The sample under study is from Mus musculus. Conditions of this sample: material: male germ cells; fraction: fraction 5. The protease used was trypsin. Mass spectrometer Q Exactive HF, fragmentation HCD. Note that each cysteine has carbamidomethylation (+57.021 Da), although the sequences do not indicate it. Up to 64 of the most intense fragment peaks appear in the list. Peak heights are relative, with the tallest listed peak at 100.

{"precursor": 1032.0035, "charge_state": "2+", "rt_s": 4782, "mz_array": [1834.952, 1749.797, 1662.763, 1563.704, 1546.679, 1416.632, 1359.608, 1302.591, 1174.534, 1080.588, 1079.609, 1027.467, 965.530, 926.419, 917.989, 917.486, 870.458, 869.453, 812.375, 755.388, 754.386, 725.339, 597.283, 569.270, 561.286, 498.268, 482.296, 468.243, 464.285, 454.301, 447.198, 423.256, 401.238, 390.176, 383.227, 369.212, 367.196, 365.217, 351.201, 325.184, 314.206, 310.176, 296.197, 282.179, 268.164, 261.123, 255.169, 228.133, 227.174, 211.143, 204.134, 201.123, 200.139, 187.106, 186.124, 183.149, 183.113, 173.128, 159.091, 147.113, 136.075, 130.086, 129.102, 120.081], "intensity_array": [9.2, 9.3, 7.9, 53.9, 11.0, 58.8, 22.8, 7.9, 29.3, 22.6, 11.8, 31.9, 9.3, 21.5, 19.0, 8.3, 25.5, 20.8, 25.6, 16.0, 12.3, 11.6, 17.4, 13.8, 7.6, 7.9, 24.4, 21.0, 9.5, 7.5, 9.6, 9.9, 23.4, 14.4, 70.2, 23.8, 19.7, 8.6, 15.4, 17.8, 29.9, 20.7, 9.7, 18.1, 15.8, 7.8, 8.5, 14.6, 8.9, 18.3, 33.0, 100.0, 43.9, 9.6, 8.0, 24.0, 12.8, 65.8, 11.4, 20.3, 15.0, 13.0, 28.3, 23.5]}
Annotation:
147.113 → y1
204.134 → y2
367.196 → y3
468.243 → y4
597.283 → y5
725.339 → y6
812.375 → y7
926.419 → y8
1027.467 → y9
1174.534 → y10
1302.591 → y11
1359.608 → y12
1416.632 → y13
1563.704 → y14
1662.763 → y15
1749.797 → y16
201.123 → b2
314.206 → b3
401.238 → b4
129.102 → y1-H2O
130.086 → y1-NH3
186.124 → y2-H2O
187.106 → y2-NH3
1546.679 → y14-NH3
183.113 → b2-H2O
296.197 → b3-H2O
383.227 → b4-H2O
482.296 → b5-H2O
173.128 → a2
227.174 → LL internal
390.176 → FGGQ internal
120.081 → F immonium
136.075 → Y immonium
Best candidate: SLLSVFGGQFTNSQETYGK 99%
Modifications: none | Formula: C92H139N23O31 | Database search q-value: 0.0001 | Protein match: tRNA (guanine(10)-N(2))-methyltransferase TRMT11 (Trmt11, E9QKG3)